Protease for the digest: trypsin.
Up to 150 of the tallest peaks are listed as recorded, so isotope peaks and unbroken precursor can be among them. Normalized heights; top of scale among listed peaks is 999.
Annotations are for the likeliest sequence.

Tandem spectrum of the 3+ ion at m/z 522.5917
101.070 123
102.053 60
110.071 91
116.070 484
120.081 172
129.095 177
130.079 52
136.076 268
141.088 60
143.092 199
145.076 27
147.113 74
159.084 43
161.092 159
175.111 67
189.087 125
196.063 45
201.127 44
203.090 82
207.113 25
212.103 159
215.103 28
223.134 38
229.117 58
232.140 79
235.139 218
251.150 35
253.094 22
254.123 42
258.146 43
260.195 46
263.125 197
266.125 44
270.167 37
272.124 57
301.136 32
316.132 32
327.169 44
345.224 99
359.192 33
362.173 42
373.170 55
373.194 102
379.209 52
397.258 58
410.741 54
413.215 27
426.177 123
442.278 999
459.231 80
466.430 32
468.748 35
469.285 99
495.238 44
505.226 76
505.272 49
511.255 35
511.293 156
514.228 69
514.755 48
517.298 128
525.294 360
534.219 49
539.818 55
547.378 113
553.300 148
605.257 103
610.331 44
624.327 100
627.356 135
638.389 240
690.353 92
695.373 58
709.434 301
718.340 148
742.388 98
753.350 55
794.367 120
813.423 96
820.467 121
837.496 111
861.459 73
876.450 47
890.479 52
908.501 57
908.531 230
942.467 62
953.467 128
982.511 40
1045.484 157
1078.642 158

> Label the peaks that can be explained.
y(2)+: 232.14
y(3)+: 345.22
y(4)+: 442.28
y(6)+: 627.36
y(7)+: 742.39
y(8)+: 813.42
y(9)+: 942.47
b(6)+: 753.35
y(6)-NH3+: 610.33
int. FDV: 362.17
imm(Q): 101.07
imm(F): 120.08
imm(Y): 136.08

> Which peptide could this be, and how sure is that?
  VYFDVEADGQPLGR | near certain
Probably mixed in: STTTVGLAQALGAHLK, 3+, precursor 523.30. Ions: y(1)+ 147.11, b(2)+ 189.09, y(2)+ 260.20, y(3)+ 397.26, y(7)+ 709.43, y(8)+ 837.50, y(9)+ 908.53, y(11)+ 1078.64